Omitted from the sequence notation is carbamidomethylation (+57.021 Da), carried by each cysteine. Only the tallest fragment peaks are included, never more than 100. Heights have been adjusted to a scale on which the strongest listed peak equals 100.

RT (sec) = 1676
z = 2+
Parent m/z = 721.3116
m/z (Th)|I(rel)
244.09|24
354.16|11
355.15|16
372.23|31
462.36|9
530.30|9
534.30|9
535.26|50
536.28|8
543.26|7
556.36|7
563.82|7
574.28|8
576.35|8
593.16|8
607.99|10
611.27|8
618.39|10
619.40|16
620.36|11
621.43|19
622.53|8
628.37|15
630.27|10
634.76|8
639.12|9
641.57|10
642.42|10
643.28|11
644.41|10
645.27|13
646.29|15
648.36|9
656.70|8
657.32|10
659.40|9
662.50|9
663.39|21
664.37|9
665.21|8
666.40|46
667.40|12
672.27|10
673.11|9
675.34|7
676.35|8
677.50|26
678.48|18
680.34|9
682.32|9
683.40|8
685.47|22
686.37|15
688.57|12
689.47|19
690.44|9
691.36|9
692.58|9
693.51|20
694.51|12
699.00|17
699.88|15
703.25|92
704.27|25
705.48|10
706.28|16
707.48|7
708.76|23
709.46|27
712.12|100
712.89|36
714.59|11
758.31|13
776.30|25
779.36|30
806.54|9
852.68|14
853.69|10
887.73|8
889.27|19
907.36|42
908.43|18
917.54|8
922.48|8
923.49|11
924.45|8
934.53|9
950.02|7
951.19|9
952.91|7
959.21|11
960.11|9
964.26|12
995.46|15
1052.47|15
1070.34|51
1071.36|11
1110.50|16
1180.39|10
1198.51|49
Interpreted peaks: 244.09: y2 +PK | 372.23: y3 +Q | 535.26: y4 +Y | 666.40: y5 +M | 779.36: y6 +L | 908.43: y7 +E | 995.46: y8 +S | 1110.50: y9 +D | 534.30: b5 | 776.30: b7 +EL | 907.36: b8 +M | 1070.34: b9 +Y | 1198.51: b10 +Q | 355.15: y3-17 | 648.36: y5-18 | 611.27: y10-18(2+) | 758.31: b7-18 | 712.12: p-18(2+) | 536.28: y4 13C | 667.40: y5 13C | 1071.36: b9 13C
Candidate: DSEDSELMYQPK
Assignment confidence: 0.99
Molecular formula: C60H92N14O25S
Calculated mass: 1440.6079 Da
Mass error: +0.5 ppm
Share of listed intensity explained: 36%
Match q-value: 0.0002
Peptide ends: one end was not made by the enzyme

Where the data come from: Conditions of this sample: run type: standard; material: synthetic tryptic peptide pool. MS instrument: Orbitrap Fusion ETD | fragmentation: CID. The fragment scans are low resolution (about ±0.5 m/z). The peptides are synthetic standards.